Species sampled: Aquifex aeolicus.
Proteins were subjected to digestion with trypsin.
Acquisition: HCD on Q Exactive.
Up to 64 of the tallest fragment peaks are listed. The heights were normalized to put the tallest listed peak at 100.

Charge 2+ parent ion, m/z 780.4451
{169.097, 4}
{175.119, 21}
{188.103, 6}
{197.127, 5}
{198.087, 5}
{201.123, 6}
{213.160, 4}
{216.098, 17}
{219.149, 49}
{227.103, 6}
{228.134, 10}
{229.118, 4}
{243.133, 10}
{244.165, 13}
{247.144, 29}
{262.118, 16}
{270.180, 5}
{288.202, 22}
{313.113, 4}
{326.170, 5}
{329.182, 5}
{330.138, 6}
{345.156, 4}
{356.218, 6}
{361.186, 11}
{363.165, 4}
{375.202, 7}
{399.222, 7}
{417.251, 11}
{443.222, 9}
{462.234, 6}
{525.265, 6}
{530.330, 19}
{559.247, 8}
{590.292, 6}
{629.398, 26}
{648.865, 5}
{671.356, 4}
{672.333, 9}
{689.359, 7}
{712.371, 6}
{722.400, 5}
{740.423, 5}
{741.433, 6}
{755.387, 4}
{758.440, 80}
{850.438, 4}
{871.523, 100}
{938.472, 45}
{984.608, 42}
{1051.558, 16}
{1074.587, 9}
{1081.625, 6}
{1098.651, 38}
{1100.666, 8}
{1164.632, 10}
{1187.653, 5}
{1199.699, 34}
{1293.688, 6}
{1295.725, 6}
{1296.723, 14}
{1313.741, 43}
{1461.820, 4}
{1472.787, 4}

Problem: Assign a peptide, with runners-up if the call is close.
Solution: VFNTNLIEVLELR
Estimated probability: 0.99

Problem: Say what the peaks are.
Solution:
  871.523 y7
  758.440 y6
  219.149 a2
  1313.741 y11
  984.608 y8
  1098.651 y9
  1199.699 y10
  247.144 b2
  629.398 y5
  288.202 y2
  175.119 y1
  530.330 y4
  216.098 NT internal
  262.118 FN internal
  1296.723 y11-NH3
  361.186 b3
  228.134 NL internal
  243.133 IE internal
  672.333 b6-NH3
  443.222 NTNL internal
  559.247 b5-NH3
  689.359 b6
  462.234 b4
  1081.625 y9-NH3
  1295.725 y11-H2O
  188.103 NT-CO internal
  356.218 LIE internal
  201.123 EV-CO internal
  330.138 NTN internal
  198.087 NT-H2O internal
  722.400 y12-NH3(2+)
  648.865 y11-NH3(2+)
  329.182 TNL internal
  740.423 y6-H2O
  363.165 FNT internal
  229.118 EV internal
  671.356 b6-H2O
  345.156 FNT-H2O internal
  213.160 VL internal

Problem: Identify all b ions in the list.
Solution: b2, b3, b4 and b6.

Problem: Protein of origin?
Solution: Succinate dehydrogenase flavoprotein subunit (frdA, O66855), residues 490 to 502.

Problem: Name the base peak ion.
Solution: You are looking at y7 at m/z 871.523, which corresponds to the last 7 residues (IEVLELR), charge 1+.